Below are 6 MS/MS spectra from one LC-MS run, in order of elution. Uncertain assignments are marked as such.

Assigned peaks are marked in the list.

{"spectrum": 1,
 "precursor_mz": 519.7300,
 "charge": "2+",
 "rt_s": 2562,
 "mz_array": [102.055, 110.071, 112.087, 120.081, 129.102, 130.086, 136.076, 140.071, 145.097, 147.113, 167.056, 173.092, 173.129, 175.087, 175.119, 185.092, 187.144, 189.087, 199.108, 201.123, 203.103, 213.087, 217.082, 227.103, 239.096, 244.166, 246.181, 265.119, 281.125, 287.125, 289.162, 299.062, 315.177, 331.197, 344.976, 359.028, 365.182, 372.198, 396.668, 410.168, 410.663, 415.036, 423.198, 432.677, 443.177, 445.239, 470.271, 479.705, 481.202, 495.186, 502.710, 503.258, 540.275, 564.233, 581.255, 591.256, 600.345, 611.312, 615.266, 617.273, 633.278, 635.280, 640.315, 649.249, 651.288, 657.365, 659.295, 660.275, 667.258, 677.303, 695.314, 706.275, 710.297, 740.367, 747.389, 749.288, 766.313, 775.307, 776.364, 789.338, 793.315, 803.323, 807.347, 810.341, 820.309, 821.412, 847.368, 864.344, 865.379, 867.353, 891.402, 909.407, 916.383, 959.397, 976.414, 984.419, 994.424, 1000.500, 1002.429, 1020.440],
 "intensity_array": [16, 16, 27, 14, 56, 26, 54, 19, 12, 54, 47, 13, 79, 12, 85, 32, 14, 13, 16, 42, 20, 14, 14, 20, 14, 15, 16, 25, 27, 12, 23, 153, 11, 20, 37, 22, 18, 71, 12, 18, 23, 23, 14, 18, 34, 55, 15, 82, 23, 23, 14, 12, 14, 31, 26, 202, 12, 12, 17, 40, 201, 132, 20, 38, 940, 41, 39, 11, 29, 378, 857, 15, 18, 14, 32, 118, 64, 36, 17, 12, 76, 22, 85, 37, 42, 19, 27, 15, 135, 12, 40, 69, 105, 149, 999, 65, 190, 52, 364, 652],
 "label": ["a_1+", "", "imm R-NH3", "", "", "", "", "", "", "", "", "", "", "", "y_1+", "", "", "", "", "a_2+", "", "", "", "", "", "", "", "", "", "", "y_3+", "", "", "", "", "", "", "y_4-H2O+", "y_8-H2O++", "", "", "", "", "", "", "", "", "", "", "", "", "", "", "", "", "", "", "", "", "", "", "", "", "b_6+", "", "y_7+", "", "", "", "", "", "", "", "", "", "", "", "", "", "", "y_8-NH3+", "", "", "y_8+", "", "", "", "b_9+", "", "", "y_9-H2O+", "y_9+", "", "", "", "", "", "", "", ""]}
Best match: EVDPIGTGGR + a calcium ion in place of two protons (+37.947 Da) (site open) [weak, 40%] / anything else [weak, 60%]
Precursor neutral mass: 1037.445 Da

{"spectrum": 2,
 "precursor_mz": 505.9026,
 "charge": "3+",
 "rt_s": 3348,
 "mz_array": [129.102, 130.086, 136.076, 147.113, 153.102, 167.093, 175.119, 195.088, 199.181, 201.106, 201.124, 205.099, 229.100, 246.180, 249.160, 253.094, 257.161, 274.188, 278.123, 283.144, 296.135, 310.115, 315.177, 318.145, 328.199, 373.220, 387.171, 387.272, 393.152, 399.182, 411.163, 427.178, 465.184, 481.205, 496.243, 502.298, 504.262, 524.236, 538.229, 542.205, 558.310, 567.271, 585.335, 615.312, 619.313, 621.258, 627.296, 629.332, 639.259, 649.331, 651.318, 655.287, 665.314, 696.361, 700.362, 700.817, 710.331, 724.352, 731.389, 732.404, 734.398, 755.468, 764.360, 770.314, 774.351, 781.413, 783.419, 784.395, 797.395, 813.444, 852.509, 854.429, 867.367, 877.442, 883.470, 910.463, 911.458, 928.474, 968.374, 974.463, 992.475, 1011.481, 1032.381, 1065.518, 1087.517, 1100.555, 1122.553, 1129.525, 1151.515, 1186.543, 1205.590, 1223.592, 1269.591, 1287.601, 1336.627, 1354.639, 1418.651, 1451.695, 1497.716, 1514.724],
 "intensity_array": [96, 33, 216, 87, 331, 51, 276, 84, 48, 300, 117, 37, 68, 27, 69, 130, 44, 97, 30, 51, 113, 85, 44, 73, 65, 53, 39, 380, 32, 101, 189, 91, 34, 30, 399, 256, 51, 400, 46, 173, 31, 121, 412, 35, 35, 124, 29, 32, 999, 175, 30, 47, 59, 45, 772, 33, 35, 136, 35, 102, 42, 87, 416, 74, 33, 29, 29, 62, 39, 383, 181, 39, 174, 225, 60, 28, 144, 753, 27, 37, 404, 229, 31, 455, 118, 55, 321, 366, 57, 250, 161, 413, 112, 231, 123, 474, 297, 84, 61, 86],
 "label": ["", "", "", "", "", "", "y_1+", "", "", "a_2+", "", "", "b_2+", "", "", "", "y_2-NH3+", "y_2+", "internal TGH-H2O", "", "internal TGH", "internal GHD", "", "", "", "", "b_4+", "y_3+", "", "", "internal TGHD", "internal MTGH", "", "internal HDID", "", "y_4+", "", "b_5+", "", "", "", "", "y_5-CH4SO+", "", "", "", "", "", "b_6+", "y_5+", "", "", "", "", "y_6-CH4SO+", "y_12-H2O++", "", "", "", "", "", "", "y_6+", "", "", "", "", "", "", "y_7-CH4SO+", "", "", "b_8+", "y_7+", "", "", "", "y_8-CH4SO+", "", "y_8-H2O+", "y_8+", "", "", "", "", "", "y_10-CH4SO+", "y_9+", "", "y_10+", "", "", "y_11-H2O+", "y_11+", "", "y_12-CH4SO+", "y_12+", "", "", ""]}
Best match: PMTGHDIDM[Oxidation]DLVR [very strong, 99%]
Modifications: oxidation on M9
Intensity explained: 60%
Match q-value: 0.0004
Precursor neutral mass: 1514.686 Da
Order not shown by the fragments: none

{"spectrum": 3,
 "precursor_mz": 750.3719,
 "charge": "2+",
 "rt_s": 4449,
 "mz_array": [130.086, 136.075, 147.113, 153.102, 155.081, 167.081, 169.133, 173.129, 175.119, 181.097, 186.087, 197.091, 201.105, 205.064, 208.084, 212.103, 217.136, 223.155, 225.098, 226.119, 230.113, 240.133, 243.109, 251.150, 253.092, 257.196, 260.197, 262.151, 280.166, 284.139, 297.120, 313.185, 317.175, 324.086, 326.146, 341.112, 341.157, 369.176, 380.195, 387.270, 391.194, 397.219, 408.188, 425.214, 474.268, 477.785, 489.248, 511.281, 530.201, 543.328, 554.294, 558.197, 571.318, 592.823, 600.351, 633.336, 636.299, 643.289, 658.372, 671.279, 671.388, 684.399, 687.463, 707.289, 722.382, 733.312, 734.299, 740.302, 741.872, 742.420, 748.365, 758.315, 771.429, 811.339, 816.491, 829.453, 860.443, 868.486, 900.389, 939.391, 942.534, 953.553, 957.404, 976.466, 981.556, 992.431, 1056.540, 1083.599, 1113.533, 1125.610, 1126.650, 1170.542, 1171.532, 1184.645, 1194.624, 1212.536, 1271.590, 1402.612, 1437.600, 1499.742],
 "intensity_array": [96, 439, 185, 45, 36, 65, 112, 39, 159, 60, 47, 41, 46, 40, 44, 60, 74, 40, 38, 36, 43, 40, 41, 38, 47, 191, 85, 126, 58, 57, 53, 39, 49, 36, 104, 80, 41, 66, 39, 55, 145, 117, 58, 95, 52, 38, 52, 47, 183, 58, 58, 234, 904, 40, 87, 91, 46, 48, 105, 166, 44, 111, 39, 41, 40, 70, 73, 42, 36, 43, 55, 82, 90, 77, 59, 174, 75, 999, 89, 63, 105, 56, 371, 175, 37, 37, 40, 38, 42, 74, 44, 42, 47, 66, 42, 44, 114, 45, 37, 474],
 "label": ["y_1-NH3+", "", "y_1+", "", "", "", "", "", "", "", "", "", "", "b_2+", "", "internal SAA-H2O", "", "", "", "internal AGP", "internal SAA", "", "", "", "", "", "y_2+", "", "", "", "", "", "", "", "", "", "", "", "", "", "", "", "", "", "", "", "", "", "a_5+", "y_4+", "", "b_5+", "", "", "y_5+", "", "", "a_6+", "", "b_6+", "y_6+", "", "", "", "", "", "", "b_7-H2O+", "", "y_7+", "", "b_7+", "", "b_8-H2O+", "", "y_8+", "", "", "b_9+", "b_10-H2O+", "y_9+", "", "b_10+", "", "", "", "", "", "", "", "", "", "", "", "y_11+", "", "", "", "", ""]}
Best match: CTTDHISAAGPWLK [very strong, 99%]
Modifications: none
Intensity explained: 25%
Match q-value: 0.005
Precursor neutral mass: 1498.729 Da
Order not shown by the fragments: C1-T2, D4-H5, P11-W12

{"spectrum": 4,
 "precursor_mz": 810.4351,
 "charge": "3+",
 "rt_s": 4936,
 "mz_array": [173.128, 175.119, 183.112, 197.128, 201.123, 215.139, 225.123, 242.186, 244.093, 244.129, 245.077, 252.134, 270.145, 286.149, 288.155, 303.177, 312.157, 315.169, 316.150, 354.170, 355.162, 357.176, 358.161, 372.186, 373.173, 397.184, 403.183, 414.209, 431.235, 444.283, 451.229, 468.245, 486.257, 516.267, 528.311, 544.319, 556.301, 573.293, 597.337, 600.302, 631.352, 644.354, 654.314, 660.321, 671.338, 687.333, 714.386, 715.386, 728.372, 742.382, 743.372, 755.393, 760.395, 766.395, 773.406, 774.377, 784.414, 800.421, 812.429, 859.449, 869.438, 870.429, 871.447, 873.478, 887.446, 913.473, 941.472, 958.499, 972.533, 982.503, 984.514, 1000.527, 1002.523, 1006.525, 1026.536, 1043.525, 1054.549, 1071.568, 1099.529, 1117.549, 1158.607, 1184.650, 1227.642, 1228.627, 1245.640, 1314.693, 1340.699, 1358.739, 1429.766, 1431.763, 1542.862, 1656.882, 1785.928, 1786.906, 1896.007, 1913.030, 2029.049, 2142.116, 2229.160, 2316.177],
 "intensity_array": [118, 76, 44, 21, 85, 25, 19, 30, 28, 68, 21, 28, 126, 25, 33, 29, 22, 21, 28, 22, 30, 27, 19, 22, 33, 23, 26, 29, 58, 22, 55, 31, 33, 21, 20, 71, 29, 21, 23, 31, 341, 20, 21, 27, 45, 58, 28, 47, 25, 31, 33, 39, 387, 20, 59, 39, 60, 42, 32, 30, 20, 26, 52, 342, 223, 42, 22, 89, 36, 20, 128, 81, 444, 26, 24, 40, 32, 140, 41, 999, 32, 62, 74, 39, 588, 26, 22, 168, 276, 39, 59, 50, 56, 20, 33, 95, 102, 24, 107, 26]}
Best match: no reliable match
Precursor neutral mass: 2428.283 Da

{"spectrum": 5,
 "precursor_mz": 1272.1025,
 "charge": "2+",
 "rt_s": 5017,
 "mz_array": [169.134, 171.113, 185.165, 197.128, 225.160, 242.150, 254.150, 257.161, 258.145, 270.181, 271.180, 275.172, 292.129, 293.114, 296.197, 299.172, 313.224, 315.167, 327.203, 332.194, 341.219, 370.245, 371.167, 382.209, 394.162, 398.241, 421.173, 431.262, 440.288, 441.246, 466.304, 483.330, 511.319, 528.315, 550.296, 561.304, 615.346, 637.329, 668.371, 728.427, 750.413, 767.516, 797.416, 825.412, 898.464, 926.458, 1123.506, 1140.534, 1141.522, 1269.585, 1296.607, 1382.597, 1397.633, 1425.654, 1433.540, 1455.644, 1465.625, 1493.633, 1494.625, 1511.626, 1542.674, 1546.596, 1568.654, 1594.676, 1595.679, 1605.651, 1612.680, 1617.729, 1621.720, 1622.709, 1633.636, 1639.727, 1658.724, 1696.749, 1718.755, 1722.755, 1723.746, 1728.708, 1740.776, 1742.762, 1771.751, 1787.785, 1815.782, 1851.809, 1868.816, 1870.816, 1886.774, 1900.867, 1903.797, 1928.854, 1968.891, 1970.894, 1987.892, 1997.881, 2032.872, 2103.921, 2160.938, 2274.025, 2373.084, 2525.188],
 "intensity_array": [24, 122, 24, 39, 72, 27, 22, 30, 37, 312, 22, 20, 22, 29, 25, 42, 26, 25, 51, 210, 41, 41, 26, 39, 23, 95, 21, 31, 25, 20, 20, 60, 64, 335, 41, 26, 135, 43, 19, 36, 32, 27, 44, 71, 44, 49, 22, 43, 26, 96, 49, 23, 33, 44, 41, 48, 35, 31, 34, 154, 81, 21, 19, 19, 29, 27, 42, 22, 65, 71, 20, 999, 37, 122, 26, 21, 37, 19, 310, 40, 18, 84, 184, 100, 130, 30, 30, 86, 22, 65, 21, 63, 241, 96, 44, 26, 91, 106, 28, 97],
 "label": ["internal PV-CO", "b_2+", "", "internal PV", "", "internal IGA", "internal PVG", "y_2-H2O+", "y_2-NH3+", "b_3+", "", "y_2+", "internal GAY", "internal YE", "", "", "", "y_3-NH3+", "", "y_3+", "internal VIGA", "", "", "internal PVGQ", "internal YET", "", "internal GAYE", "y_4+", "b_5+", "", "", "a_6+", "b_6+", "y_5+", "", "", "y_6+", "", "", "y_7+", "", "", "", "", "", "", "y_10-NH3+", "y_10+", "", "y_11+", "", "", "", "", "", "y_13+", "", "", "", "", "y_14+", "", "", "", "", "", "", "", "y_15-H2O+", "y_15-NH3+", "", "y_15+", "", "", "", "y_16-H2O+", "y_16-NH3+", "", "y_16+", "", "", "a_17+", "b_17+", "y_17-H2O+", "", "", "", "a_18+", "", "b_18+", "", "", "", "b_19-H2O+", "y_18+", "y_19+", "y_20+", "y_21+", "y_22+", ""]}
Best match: GLVIGAYETPSGEEC[Carbamidomethyl]TELSPVGQK and a sodium ion in place of a proton (+21.982 Da), position not fixed by the fragments [strong, 90%]
Precursor neutral mass: 2542.190 Da

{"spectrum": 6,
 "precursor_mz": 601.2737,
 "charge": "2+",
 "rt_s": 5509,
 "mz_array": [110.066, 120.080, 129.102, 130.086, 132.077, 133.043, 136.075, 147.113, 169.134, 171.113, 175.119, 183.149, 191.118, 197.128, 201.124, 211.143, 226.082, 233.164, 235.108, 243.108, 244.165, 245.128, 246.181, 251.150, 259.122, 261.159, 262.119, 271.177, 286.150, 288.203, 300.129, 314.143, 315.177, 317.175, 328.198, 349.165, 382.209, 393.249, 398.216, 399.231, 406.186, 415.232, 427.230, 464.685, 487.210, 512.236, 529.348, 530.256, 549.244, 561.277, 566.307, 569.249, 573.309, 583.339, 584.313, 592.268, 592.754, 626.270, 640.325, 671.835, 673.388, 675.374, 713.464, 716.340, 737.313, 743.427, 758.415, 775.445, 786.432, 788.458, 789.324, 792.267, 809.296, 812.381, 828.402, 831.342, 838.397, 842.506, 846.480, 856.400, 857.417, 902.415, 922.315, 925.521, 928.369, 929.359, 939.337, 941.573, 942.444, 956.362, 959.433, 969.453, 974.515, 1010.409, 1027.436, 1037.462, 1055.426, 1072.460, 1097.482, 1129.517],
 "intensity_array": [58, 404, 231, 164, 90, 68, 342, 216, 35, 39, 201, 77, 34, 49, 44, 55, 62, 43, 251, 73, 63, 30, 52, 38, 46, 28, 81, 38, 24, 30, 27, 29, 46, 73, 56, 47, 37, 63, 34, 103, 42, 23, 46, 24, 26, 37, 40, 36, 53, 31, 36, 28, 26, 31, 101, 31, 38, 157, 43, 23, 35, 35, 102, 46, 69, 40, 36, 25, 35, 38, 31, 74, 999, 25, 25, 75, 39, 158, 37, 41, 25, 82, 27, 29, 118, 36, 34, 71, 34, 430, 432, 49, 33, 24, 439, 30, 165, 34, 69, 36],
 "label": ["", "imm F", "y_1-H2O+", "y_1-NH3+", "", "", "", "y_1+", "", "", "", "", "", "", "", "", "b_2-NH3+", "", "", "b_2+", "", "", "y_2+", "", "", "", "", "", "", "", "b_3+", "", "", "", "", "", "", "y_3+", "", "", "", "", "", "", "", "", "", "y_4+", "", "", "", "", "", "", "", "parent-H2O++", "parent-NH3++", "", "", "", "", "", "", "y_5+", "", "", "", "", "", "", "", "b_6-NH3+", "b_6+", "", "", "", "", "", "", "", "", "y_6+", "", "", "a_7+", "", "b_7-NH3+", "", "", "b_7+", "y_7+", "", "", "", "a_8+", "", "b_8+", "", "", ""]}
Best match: NQGWWDFVK plus a sodium ion in place of a proton (+21.982 Da), site not determined [strong, 90%]
Precursor neutral mass: 1200.533 Da

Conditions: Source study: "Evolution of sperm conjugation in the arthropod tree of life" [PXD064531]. Sample conditions: organism: Cuerna striata; material: spermatostyles (pooled from several males); extract: SDS-PAGE gel slice, in-gel tryptic digest; fraction: gel slice 2. The digesting enzyme was trypsin. Instrument used: Orbitrap Fusion Lumos.